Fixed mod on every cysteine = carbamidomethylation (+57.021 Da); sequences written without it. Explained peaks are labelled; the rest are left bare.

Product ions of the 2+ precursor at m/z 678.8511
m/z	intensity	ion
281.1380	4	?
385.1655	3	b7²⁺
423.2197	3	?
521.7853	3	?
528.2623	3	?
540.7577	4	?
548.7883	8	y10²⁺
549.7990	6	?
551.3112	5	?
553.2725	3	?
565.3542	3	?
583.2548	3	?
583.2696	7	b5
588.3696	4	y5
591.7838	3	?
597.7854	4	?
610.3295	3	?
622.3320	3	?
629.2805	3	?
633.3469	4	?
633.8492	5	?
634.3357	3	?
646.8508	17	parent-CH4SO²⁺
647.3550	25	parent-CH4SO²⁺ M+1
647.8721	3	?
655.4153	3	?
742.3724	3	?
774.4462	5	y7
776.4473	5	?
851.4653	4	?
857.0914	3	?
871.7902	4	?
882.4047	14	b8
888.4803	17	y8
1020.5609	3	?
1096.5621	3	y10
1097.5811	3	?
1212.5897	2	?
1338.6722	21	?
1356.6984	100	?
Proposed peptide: M[+15.9949]LAHNGEINTIK
Confidence in the match: 0.90
Not ruled out: none
PTMs: oxidation on M1
Calculated mass: 1355.6867 Da
Precursor error: +0.7 ppm
Intensity explained: 32%
Cleavages seen: 5 of 11
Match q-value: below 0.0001
Protein: Glutamate synthase [NADPH] large chain (gltB, A0A0H3CDU5)
Protein positions: 256-267
Measured neutral mass: 1355.688 Da
Order not shown by the fragments: M1-L2, A3-H4, G6-E7, N9-K12

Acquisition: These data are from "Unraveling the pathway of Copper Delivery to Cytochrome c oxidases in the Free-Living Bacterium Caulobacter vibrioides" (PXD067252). Sampled organism(s): Caulobacter vibrioides NA1000. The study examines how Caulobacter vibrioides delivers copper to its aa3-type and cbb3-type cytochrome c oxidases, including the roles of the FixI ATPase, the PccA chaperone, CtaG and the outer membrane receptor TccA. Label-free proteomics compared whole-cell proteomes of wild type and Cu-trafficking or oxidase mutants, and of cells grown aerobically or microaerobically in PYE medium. The sample was digested using trypsin. Data acquired on timsTOF Pro.